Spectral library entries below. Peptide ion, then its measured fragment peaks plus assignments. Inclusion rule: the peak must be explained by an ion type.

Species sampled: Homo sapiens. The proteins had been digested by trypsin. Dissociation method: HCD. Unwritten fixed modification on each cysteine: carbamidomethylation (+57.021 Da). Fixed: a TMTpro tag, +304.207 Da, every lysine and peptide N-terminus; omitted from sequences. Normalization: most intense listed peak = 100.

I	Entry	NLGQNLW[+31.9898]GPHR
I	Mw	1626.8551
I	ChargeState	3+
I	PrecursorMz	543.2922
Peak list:
    110.071: 31 = immonium H
    112.087: 7 = immonium R-NH3
    158.092: 10 = y1-NH3
    175.119: 60 = y1
    186.087: 10 = internal GQ
    235.119: 9 = internal PH
    295.152: 6 = y2-NH3
    305.214: 7 = cleaved tag
    312.177: 8 = y2
    391.264: 7 = a1
    392.204: 7 = y3-NH3
    409.230: 17 = y3
    419.259: 100 = b1
    449.225: 7 = y4-NH3
    466.251: 45 = y4
    504.348: 14 = a2
    532.342: 39 = b2
    589.363: 51 = b3
    667.292: 12 = y5-NH3
    684.316: 16 = y5
    689.427: 8 = a4
    717.422: 30 = b4
    831.464: 24 = b5
    911.440: 8 = y7
Probability correct: 90%

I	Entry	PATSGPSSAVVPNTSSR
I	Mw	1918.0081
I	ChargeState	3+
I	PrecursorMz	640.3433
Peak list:
    157.097: 9 = internal PS-CO
    167.081: 8 = internal PS-H2O
    175.119: 8 = y1
    185.092: 5 = internal PS
    212.103: 6 = internal PN
    305.215: 5 = cleaved tag
    313.151: 5 = internal PNT
    331.167: 11 = y6(2+)
    450.230: 5 = y4
    473.305: 21 = b2
    547.246: 5 = y5-NH3
    556.342: 6 = b3-H2O
    564.271: 9 = y5
    574.353: 25 = b3
    643.374: 9 = b4-H2O
    644.299: 11 = y6-NH3
    661.324: 100 = y6
    661.387: 22 = b4
    700.397: 14 = b5-H2O
    718.406: 77 = b5
    760.393: 40 = y7
    859.461: 39 = y8
    930.498: 14 = y9
    971.512: 5 = b8-H2O
    1017.530: 10 = y10
    1060.560: 10 = b9
    1104.563: 7 = y11
Probability correct: 99%